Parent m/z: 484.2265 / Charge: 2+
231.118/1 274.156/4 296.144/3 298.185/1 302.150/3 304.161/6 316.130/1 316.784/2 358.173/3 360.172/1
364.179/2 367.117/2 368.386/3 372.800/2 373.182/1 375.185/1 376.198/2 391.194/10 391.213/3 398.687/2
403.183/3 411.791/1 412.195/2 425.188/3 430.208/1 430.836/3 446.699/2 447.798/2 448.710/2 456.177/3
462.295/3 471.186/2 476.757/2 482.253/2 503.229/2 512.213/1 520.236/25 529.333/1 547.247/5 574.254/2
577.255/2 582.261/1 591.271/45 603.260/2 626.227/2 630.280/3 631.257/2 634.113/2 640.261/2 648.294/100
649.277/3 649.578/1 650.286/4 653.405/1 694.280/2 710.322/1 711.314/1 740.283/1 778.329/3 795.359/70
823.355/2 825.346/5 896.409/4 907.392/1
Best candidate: ATFGAESER
Probability correct: 99%
Chemical formula: C40H62N12O16
Calculated monoisotopic mass: 966.4407 Da
Precursor error: -2.3 ppm
Bond coverage: 7 of 8
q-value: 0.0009
Protein: Vitamin B12 receptor (CCNA_01826, A0A0H3C7I0)
Residues: 341-349
Organism: Caulobacter vibrioides
Cleavage: one end was not made by the enzyme
Peak annotations: y5(2+) = 296.144, b3-H2O = 302.150, y2 = 304.161, y3-H2O = 373.182, y3 = 391.194, b5-H2O = 430.208, y8(2+) = 448.710, y4 = 520.236, y5-NH3 = 574.254, b6 = 577.255, y5 = 591.271, y6-H2O = 630.280, y6-NH3 = 631.257, y6 = 648.294, y7-NH3 = 778.329, y7 = 795.359, y8 = 896.409

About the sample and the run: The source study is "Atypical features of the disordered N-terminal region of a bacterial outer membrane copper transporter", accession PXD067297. The material is from Caulobacter vibrioides NA1000. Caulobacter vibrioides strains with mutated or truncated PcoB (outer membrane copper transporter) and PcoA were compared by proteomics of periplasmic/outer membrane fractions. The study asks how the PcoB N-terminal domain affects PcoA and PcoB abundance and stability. The sample: strain: NA1000; medium: PYE. Protease used: trypsin. The peptides were measured on timsTOF Pro.